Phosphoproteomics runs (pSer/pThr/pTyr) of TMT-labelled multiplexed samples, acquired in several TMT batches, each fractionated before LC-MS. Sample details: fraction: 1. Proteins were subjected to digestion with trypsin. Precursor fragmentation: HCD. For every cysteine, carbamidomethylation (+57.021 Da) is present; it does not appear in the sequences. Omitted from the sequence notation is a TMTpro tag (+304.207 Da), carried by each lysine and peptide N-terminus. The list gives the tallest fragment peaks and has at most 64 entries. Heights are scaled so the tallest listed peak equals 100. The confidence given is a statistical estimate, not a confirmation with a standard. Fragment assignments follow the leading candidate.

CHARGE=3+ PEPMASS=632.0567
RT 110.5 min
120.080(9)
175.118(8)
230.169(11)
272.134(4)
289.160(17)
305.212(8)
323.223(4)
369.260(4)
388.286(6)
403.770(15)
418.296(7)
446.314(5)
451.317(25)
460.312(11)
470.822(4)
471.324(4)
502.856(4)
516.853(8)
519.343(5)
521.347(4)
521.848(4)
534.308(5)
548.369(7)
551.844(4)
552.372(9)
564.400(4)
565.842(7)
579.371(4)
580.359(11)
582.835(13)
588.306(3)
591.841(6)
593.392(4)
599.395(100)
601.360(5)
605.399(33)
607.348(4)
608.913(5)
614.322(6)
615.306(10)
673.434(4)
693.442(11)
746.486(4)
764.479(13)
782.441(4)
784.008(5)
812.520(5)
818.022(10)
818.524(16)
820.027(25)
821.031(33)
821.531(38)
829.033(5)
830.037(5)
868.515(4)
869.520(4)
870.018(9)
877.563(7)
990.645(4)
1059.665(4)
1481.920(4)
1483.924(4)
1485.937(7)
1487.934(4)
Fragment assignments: {"451.32": "y_1 +K", "580.36": "y_2 +E", "693.44": "y_3 +L", "764.48": "y_4 +A", "877.56": "y_5 +L", "990.65": "y_6 +L", "369.26": "b_1^2 +K", "565.84": "b_4^2 +S[Phospho]LL", "601.36": "b_5^2 +A", "1059.67": "y_7-98", "403.77": "b_2-98^2", "460.31": "b_3-98^2", "516.85": "b_4-98^2", "552.37": "b_5-98^2", "608.91": "b_6-98^2", "673.43": "b_7-98^2", "599.40": "precursor-98^3", "305.21": "tag ion"}
Best match: KS[Phospho]LLALEK
Estimated probability: 99%
Runners-up: nothing close
Modified residues: phosphorylation on S2; Monoisotopic mass: 1893.1522 Da; Error: -2.1 ppm; Cleavages seen: 7 of 7; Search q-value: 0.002